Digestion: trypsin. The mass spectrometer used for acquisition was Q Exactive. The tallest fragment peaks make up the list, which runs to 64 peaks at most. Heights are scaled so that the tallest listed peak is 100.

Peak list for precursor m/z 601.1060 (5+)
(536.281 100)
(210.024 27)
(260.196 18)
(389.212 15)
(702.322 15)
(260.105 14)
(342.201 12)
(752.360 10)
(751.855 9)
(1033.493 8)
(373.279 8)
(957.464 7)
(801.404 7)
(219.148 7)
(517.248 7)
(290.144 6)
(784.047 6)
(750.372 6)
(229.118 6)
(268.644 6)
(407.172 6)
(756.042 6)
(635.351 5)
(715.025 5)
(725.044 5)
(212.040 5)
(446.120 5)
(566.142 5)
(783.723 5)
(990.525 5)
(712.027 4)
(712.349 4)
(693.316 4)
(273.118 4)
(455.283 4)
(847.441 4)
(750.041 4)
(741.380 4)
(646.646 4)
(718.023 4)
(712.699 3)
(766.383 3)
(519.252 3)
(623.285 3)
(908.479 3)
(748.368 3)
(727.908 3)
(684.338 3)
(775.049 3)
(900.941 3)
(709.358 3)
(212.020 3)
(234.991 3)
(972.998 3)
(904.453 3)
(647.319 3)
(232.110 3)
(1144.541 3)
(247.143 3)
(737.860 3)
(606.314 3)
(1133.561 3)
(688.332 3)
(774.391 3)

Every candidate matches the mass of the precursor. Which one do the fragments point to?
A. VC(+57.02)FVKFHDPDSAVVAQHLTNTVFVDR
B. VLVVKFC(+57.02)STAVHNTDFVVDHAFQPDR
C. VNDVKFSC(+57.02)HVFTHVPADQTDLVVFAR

A; VC(+57.02)FVKFHDPDSAVVAQHLTNTVFVDR. Compare the matched b and y ions: 18 for A, 1 for B and 1 for C.

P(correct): 0.99
Peak labels: FV-28 internal at 219.15 | a2 at 232.11 | FV internal at 247.14 | b2 at 260.11 | y4^2 at 268.64 | y2-17 at 273.12 | y2 at 290.14 | y3 at 389.21 | b3 at 407.17 | b8^2 at 517.25 | y4-17 at 519.25 | y4 at 536.28 | b10^2 at 623.29 | y5 at 635.35 | b17^3 at 646.65 | b18^3 at 684.34 | b12-18^2 at 693.32 | b12^2 at 702.32 | b19^3 at 718.02 | b13^2 at 751.86 | b13^2 13C at 752.36 | b20^3 at 756.04 | b16^2 at 900.94 | b8 at 1033.49 | b20^2 at 1133.56